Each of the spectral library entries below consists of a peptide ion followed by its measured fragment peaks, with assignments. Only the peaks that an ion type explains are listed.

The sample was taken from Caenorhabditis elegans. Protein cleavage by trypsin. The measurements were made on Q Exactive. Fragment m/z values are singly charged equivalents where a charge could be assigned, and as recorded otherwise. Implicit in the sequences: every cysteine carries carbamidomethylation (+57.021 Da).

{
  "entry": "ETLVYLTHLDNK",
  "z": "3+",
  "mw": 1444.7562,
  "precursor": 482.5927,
  "mass": [147.113, 244.130, 261.155, 313.666, 420.733, 502.264, 727.373, 1003.526],
  "rel": [298, 124, 1000, 323, 273, 284, 895, 149],
  "label": ["y1", "y2-NH3", "y2", "y5^2", "y7^2", "y8^2", "y6", "y8"]
}
Confidence: confident, 99%